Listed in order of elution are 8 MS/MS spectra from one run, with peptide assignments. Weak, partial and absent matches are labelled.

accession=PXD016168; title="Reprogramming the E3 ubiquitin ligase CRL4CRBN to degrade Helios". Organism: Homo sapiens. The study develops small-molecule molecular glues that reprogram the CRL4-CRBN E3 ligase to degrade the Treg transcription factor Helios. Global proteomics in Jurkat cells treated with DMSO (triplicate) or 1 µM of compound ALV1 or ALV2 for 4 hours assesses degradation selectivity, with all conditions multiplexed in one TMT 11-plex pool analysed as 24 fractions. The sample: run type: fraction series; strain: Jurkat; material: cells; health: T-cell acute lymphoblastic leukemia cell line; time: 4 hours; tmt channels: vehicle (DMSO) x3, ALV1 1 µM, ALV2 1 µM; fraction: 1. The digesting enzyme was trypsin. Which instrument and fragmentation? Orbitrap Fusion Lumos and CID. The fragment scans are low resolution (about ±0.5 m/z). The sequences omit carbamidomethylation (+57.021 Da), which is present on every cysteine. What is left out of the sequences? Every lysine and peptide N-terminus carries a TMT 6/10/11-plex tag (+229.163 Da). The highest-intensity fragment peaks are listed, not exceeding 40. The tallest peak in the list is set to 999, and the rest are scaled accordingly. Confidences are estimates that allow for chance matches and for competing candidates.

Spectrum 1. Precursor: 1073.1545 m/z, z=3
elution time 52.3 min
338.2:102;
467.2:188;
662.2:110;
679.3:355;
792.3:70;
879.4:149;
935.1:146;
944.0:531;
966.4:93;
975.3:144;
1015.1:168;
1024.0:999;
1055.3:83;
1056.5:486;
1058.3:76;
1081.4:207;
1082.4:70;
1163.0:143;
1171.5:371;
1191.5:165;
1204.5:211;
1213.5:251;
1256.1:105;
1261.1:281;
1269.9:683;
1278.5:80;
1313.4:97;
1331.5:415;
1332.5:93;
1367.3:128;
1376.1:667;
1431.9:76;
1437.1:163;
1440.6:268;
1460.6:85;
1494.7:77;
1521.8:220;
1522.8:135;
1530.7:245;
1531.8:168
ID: DTSENADGQSD[-18.0106]ENKDDYTIPDEYR
Probability: 35%
Alternatives: DTSENADGQS[-18.0106]DENKDDYTIPDEYR (25%); DTSENAD[-18.0106]GQSDENKDDYTIPDEYR (15%); something unlisted (25%)
Neutral mass: 3216.442 Da
What each peak is for the leading candidate:
338.2:102 y2;
467.2:188 y3;
662.2:110 b4 or y5-17;
679.3:355 y5;
792.3:70 y6;
879.4:149 y12(2+);
935.1:146 y13-18(2+);
944.0:531 y13(2+);
966.4:93 b14(2+);
975.3:144 n/a;
1015.1:168 b15-18(2+);
1024.0:999 b15(2+);
1055.3:83 n/a;
1056.5:486 y8;
1058.3:76 n/a;
1081.4:207 b16(2+);
1082.4:70 n/a;
1163.0:143 b17(2+);
1171.5:371 y9;
1191.5:165 n/a;
1204.5:211 b18-18(2+);
1213.5:251 b18(2+);
1256.1:105 n/a;
1261.1:281 b19-18(2+);
1269.9:683 b19(2+);
1278.5:80 y20(2+);
1313.4:97 b11-18;
1331.5:415 b11;
1332.5:93 b11 13C;
1367.3:128 b21-18(2+);
1376.1:667 b21(2+);
1431.9:76 n/a;
1437.1:163 y23(2+);
1440.6:268 b22(2+);
1460.6:85 b12;
1494.7:77 n/a;
1521.8:220 n/a;
1522.8:135 n/a;
1530.7:245 n/a;
1531.8:168 n/a

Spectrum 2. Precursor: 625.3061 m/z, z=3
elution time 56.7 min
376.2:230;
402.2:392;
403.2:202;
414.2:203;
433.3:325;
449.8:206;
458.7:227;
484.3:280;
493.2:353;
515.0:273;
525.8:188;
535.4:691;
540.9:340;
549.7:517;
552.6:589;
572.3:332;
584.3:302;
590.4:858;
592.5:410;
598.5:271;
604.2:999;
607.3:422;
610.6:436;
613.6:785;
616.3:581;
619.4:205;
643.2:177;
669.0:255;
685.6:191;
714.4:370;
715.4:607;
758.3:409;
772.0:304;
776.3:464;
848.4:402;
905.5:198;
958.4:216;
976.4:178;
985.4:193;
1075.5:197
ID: DVQGT[-18.0106]DASLDEELDR
Probability: 40%
Alternatives: DVQGTD[-18.0106]ASLDEELDR (35%); D[-18.0106]VQGTDASLDEELDR (5%); something unlisted (20%)
Neutral mass: 1872.896 Da
What each peak is for the leading candidate:
376.2:230 n/a;
402.2:392 n/a;
403.2:202 n/a;
414.2:203 b6(2+);
433.3:325 n/a;
449.8:206 b7(2+);
458.7:227 n/a;
484.3:280 b8-18(2+);
493.2:353 b8(2+);
515.0:273 n/a;
525.8:188 n/a;
535.4:691 n/a;
540.9:340 b9-18(2+);
549.7:517 b9(2+);
552.6:589 n/a;
572.3:332 b3;
584.3:302 n/a;
590.4:858 n/a;
592.5:410 n/a;
598.5:271 b10-18(2+);
604.2:999 n/a;
607.3:422 b10(2+);
610.6:436 n/a;
613.6:785 n/a;
616.3:581 n/a;
619.4:205 p-18(3+);
643.2:177 n/a;
669.0:255 n/a;
685.6:191 n/a;
714.4:370 n/a;
715.4:607 n/a;
758.3:409 n/a;
772.0:304 n/a;
776.3:464 y6;
848.4:402 n/a;
905.5:198 n/a;
958.4:216 y8-18;
976.4:178 y8;
985.4:193 b8;
1075.5:197 n/a

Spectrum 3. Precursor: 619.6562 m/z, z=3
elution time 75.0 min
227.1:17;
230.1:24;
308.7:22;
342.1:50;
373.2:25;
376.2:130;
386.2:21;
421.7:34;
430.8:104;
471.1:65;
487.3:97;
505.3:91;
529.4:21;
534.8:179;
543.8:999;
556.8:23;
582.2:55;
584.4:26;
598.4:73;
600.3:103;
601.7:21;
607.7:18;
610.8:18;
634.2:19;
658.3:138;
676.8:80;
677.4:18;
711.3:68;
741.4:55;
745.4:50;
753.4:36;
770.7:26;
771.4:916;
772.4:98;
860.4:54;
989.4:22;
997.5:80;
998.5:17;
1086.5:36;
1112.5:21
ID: EGLELPEDEE[-18.0106]EK
Probability: 65%
Alternatives: EGLELPEDE[-18.0106]EEK (20%); something unlisted (15%)
Neutral mass: 1855.947 Da
What each peak is for the leading candidate:
227.1:17 n/a;
230.1:24 n/a;
308.7:22 y3(2+);
342.1:50 n/a;
373.2:25 y4(2+);
376.2:130 y1;
386.2:21 n/a;
421.7:34 n/a;
430.8:104 y5(2+);
471.1:65 n/a;
487.3:97 y2-18;
505.3:91 y2;
529.4:21 b3;
534.8:179 y7-18(2+);
543.8:999 y7(2+);
556.8:23 b8(2+);
582.2:55 n/a;
584.4:26 n/a;
598.4:73 y3-18;
600.3:103 y8(2+);
601.7:21 n/a;
607.7:18 n/a;
610.8:18 n/a;
634.2:19 n/a;
658.3:138 b4;
676.8:80 b10(2+);
677.4:18 n/a;
711.3:68 n/a;
741.4:55 n/a;
745.4:50 y4;
753.4:36 b5-18;
770.7:26 n/a;
771.4:916 b5;
772.4:98 b5 13C;
860.4:54 y5;
989.4:22 y6;
997.5:80 b7;
998.5:17 b7 13C;
1086.5:36 y7;
1112.5:21 b8

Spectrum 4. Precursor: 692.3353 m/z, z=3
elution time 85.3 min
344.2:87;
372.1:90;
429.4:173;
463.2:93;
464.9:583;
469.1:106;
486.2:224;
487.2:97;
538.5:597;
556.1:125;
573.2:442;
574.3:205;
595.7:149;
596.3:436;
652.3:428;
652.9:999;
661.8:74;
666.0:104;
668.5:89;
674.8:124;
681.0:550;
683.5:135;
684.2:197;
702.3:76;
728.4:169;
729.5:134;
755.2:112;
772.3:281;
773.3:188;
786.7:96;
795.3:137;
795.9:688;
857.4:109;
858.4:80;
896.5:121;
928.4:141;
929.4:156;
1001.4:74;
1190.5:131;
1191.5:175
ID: NPSTVEAFDLAQSNSEH
Probability: 99%
Modified residues: only the fixed ones
Neutral mass: 2073.984 Da
Specificity: one end was not made by the enzyme
What each peak is:
344.2:87 b1;
372.1:90 y3;
429.4:173 n/a;
463.2:93 n/a;
464.9:583 b7(2+);
469.1:106 y4-17;
486.2:224 y4;
487.2:97 y4 13C;
538.5:597 b8(2+);
556.1:125 y5-17;
573.2:442 y5;
574.3:205 n/a;
595.7:149 b9(2+);
596.3:436 n/a;
652.3:428 b10(2+);
652.9:999 n/a;
661.8:74 n/a;
666.0:104 n/a;
668.5:89 n/a;
674.8:124 n/a;
681.0:550 n/a;
683.5:135 n/a;
684.2:197 y6-17;
702.3:76 n/a;
728.4:169 b5;
729.5:134 n/a;
755.2:112 y7-17;
772.3:281 y7;
773.3:188 n/a;
786.7:96 n/a;
795.3:137 b13(2+);
795.9:688 n/a;
857.4:109 b6;
858.4:80 n/a;
896.5:121 n/a;
928.4:141 b7;
929.4:156 n/a;
1001.4:74 n/a;
1190.5:131 b9;
1191.5:175 n/a

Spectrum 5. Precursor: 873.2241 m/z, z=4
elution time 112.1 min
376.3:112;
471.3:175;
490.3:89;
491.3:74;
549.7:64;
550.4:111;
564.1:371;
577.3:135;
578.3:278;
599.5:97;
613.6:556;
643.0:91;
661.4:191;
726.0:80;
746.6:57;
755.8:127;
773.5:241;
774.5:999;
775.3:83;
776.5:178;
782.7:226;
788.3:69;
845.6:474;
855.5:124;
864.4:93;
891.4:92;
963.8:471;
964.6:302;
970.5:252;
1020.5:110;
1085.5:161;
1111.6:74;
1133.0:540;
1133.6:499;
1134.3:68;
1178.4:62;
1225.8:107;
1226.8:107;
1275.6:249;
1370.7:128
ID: KWPQGAVPQLPPSAPATSEMTTTPERPR selected as M+1
Probability: 35%
Alternatives: something unlisted (65%)
Neutral mass: 3488.867 Da (M+1 peak)
What each peak is:
376.3:112 n/a;
471.3:175 n/a;
490.3:89 n/a;
491.3:74 n/a;
549.7:64 n/a;
550.4:111 n/a;
564.1:371 b6(2+);
577.3:135 n/a;
578.3:278 y16(3+);
599.5:97 n/a;
613.6:556 b7(2+);
643.0:91 y18(3+);
661.4:191 n/a;
726.0:80 b9(2+);
746.6:57 n/a;
755.8:127 n/a;
773.5:241 b2;
774.5:999 n/a;
775.3:83 n/a;
776.5:178 n/a;
782.7:226 b10(2+) or y22-18(3+);
788.3:69 n/a;
845.6:474 n/a;
855.5:124 n/a;
864.4:93 n/a;
891.4:92 n/a;
963.8:471 y18(2+);
964.6:302 n/a;
970.5:252 n/a;
1020.5:110 n/a;
1085.5:161 n/a;
1111.6:74 n/a;
1133.0:540 y21(2+);
1133.6:499 n/a;
1134.3:68 n/a;
1178.4:62 n/a;
1225.8:107 b7;
1226.8:107 n/a;
1275.6:249 n/a;
1370.7:128 n/a

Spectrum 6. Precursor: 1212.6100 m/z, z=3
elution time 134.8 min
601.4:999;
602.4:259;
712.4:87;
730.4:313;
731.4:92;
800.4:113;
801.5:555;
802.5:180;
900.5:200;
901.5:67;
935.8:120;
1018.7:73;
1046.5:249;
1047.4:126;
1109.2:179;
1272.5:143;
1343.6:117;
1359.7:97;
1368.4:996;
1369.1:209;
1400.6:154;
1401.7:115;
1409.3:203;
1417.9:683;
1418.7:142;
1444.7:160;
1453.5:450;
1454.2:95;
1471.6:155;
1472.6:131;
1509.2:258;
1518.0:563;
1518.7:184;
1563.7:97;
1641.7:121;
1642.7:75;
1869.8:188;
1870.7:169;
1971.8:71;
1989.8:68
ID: TAQQN[+0.9840]GDTPEAQGLDITTYGESNLVAEPQK selected as M+1
Probability: 80%
Alternatives: something unlisted (20%)
Neutral mass: 3634.808 Da (M+1 peak)
What each peak is:
601.4:999 y3;
602.4:259 y3 13C;
712.4:87 y4-18;
730.4:313 y4;
731.4:92 y4 13C;
800.4:113 n/a;
801.5:555 y5;
802.5:180 y5 13C;
900.5:200 y6;
901.5:67 y6 13C;
935.8:120 b16(2+);
1018.7:73 n/a;
1046.5:249 b8;
1047.4:126 b8 13C;
1109.2:179 b19-18(2+);
1272.5:143 b10;
1343.6:117 b11;
1359.7:97 n/a;
1368.4:996 b24(2+);
1369.1:209 n/a;
1400.6:154 y11;
1401.7:115 y11 13C;
1409.3:203 n/a;
1417.9:683 b25(2+);
1418.7:142 n/a;
1444.7:160 n/a;
1453.5:450 b26(2+);
1454.2:95 n/a;
1471.6:155 b12;
1472.6:131 b12 13C;
1509.2:258 b27-18(2+) or b27-17(2+);
1518.0:563 b27(2+);
1518.7:184 n/a;
1563.7:97 y12;
1641.7:121 b14;
1642.7:75 b14 13C;
1869.8:188 b16;
1870.7:169 b16 13C;
1971.8:71 n/a;
1989.8:68 n/a

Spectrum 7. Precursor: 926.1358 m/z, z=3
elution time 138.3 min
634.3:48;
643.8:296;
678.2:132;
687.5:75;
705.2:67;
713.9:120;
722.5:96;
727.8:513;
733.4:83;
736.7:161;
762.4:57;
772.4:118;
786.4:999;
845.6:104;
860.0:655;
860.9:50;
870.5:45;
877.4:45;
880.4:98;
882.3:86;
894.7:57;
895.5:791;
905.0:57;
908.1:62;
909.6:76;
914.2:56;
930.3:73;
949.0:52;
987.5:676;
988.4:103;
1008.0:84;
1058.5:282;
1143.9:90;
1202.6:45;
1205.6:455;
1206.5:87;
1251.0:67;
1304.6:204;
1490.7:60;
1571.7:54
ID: QYLVFHD[-18.0106]GDSVVFAGPAGNSVETR
Probability: 45%
Alternatives: QYLVFHDGD[-18.0106]SVVFAGPAGNSVETR (45%); something unlisted (10%)
Neutral mass: 2775.386 Da
What each peak is for the leading candidate:
634.3:48 b3;
643.8:296 b9(2+) or y13-18(2+);
678.2:132 b10-18(2+);
687.5:75 b10(2+);
705.2:67 y6;
713.9:120 n/a;
722.5:96 n/a;
727.8:513 n/a;
733.4:83 b4;
736.7:161 b11(2+) or y15-18(2+);
762.4:57 y7;
772.4:118 n/a;
786.4:999 b12(2+);
845.6:104 n/a;
860.0:655 b13(2+);
860.9:50 n/a;
870.5:45 n/a;
877.4:45 n/a;
880.4:98 b5 or y18(2+);
882.3:86 n/a;
894.7:57 n/a;
895.5:791 b14(2+);
905.0:57 n/a;
908.1:62 n/a;
909.6:76 n/a;
914.2:56 n/a;
930.3:73 y9;
949.0:52 y19(2+);
987.5:676 y10;
988.4:103 y10 13C;
1008.0:84 b17(2+);
1058.5:282 y11;
1143.9:90 n/a;
1202.6:45 n/a;
1205.6:455 y12;
1206.5:87 y12 13C;
1251.0:67 b22(2+);
1304.6:204 y13;
1490.7:60 y15;
1571.7:54 b12

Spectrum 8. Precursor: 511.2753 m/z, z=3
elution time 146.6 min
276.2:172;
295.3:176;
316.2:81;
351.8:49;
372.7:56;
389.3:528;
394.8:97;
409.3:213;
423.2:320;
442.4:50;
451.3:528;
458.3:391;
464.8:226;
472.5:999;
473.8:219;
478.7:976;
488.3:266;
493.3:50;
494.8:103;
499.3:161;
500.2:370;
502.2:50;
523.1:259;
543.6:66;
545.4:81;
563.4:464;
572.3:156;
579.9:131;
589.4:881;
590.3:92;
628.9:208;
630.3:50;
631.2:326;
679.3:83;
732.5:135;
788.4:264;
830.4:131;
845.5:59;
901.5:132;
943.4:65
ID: TAS[+79.9663]FGGITVLTR
Probability: 75%
Alternatives: T[+79.9663]ASFGGITVLTR (10%)
Neutral mass: 1530.804 Da
What each peak is for the leading candidate:
276.2:172 y2;
295.3:176 y5(2+);
316.2:81 n/a;
351.8:49 y6(2+);
372.7:56 n/a;
389.3:528 y3;
394.8:97 n/a;
409.3:213 n/a;
423.2:320 b7-98(2+);
442.4:50 n/a;
451.3:528 n/a;
458.3:391 n/a;
464.8:226 n/a;
472.5:999 b7(2+);
473.8:219 n/a;
478.7:976 p-98(3+);
488.3:266 y4;
493.3:50 n/a;
494.8:103 n/a;
499.3:161 n/a;
500.2:370 n/a;
502.2:50 n/a;
523.1:259 b8(2+);
543.6:66 n/a;
545.4:81 n/a;
563.4:464 b9-18(2+);
572.3:156 b9(2+) or y5-17;
579.9:131 b10-98(2+);
589.4:881 y5;
590.3:92 y5 13C;
628.9:208 b10(2+);
630.3:50 b11-98(2+);
631.2:326 n/a;
679.3:83 b11(2+);
732.5:135 b6-98;
788.4:264 n/a;
830.4:131 b6;
845.5:59 b7-98;
901.5:132 n/a;
943.4:65 b7